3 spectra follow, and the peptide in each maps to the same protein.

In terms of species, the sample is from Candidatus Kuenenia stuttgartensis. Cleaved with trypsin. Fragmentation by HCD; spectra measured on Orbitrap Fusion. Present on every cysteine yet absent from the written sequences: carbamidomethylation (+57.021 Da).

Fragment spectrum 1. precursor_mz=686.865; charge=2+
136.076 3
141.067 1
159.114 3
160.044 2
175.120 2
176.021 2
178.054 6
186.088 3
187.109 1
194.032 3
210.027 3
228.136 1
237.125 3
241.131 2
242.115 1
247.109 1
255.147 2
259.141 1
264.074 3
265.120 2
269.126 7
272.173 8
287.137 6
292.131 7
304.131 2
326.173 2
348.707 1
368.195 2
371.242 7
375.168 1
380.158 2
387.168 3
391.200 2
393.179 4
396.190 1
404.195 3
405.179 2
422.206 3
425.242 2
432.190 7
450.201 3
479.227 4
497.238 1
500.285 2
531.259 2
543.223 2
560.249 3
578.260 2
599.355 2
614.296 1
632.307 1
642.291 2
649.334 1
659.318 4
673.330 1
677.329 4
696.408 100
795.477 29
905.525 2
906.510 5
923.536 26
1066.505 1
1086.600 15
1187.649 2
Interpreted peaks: 175.120 y1, 272.173 y2, 371.242 y3, 500.285 y4, 599.355 y5, 696.408 y6, 348.707 y6^2, 795.477 y7, 923.536 y8, 1086.600 y9, 1187.649 y10, 186.088 b3, 287.137 b4, 450.201 b5, 578.260 b6, 677.329 b7, 255.147 y2-NH3, 905.525 y8-H2O, 906.510 y8-NH3, 269.126 b4-H2O, 432.190 b5-H2O, 560.249 b6-H2O, 659.318 b7-H2O, 259.141 a4, 422.206 a5, 649.334 a7, 228.136 internal-QV, 237.125 internal-TY-CO, 247.109 internal-TY-H2O, 265.120 internal-TY, 292.131 internal-YQ, 326.173 internal-PVE, 375.168 internal-TYQ-H2O, 391.200 internal-YQV, 393.179 internal-TYQ, 425.242 internal-VPVE, 136.076 Y immonium
Best candidate: GGATYQVPVEVPR
How sure: 0.99

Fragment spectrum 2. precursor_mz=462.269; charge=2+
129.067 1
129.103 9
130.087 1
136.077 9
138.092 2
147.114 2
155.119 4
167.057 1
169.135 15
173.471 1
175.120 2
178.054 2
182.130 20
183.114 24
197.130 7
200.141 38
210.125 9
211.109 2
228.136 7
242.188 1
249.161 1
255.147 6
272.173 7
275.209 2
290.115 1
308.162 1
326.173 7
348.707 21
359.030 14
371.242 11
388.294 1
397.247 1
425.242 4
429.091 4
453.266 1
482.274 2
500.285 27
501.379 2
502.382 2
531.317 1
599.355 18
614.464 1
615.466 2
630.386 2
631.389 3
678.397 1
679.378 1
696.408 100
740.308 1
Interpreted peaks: 175.120 y1, 272.173 y2, 371.242 y3, 500.285 y4, 599.355 y5, 696.408 y6, 348.707 y6^2, 228.136 b2, 255.147 y2-NH3, 482.274 y4-H2O, 678.397 y6-H2O, 679.378 y6-NH3, 210.125 b2-H2O, 211.109 b2-NH3, 308.162 b3-NH3, 200.141 a2, 453.266 precursor-H2O^2, 169.135 internal-VP-CO, 197.130 internal-VP, 326.173 internal-PVE, 425.242 internal-VPVE
Best candidate: QVPVEVPR
How sure: 0.99

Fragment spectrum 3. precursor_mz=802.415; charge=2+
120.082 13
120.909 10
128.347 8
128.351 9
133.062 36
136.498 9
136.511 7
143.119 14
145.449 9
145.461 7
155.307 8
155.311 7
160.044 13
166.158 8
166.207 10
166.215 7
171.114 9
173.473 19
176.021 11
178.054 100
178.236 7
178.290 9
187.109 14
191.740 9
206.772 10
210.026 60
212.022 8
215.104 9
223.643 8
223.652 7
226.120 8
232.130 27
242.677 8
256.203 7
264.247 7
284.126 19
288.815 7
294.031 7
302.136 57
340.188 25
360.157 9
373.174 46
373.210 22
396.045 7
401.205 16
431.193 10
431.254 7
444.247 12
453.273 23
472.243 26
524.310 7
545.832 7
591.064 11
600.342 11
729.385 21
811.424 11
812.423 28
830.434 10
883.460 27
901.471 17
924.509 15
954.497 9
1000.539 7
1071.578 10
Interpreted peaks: 133.062 y1, 232.130 y2, 187.109 b2, 302.136 b3, 401.205 b4, 472.243 b5, 811.424 b8, 924.509 b9, 1071.578 b10, 215.104 y2-NH3, 284.126 b3-H2O, 373.210 a4, 444.247 a5, 340.188 internal-PIE, 373.174 internal-SDVA, 453.273 internal-PIEL, 600.342 internal-PIELF, 729.385 internal-PIELFE, 120.082 F immonium
Best candidate: VSDVAPIELFETAVN
How sure: 0.99

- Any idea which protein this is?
  Small ribosomal subunit protein uS7 (rpsG, Q1Q142, Kuenenia stuttgartiensis).

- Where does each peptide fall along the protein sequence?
  VSDVAPIELFETAVN (54-68), GGATYQVPVEVPR (82-94), QVPVEVPR (87-94).

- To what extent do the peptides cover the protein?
  Coverage 18% (28/160 residues).